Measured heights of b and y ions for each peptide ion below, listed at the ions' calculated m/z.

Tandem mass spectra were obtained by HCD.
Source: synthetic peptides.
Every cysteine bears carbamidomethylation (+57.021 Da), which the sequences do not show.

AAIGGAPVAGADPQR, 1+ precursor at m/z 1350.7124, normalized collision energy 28
175.12,2 y1
400.23,100 y3
441.25,1 b6
515.26,1 y4
637.37,1 b8
643.32,1 y6
708.40,1 b9
714.35,1 y7
836.46,1 b11
910.47,1 y9
951.49,1 b12
981.51,1 y10

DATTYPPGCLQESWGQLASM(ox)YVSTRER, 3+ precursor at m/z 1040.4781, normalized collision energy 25
175.12,4 y1
187.07,8 b2
288.12,10 b3
389.17,10 b4
552.23,13 b5
649.28,2 b6
850.41,2 y14^2+
963.39,3 b9
1236.08,12 y21^2+
1284.60,100 y22^2+
1366.13,6 y23^2+
1416.66,3 y24^2+

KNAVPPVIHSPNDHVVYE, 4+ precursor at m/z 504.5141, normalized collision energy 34
148.06,100 y1
207.13,1 b4^2+
243.15,6 b2
255.66,3 b5^2+
304.18,3 b6^2+
311.12,19 y2
314.18,9 b3
353.72,1 b7^2+
413.25,40 b4
457.25,1 b13^3+
478.79,7 b9^2+
502.93,74 b14^3+
510.30,8 b5
522.30,5 b10^2+
535.95,27 b15^3+
568.98,9 b16^3+
607.36,1 b6
627.85,2 b12^2+
685.36,35 b13^2+
706.42,7 b7
753.37,2 y13^2+
753.89,29 b14^2+
803.43,3 b15^2+
819.51,5 b8
852.96,1 b16^2+

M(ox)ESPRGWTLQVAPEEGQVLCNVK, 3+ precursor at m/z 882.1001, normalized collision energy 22
147.11,4 y1
520.25,9 y4
537.76,3 b9^2+
601.78,56 b10^2+
633.34,10 y5
636.82,91 y11^2+
651.32,67 b11^2+
672.33,26 y12^2+
686.84,80 b12^2+
721.87,3 y13^2+
864.41,10 b15^2+
917.49,10 y8
1006.48,12 b18^2+
1046.53,4 y9
1063.02,12 b19^2+
1074.50,5 b9
1202.56,8 b10
1249.59,5 b22^2+
1272.63,100 y11
1301.63,12 b11
1343.66,15 y12
1372.67,31 b12

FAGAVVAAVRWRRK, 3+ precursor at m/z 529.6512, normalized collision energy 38
147.11,57 y1
219.11,27 b2
276.13,22 b3
303.21,8 y2
347.17,7 b4
521.82,7 y8^2+
571.36,18 y9^2+
620.89,36 y10^2+
656.41,20 y11^2+
684.92,100 y12^2+
720.44,56 y13^2+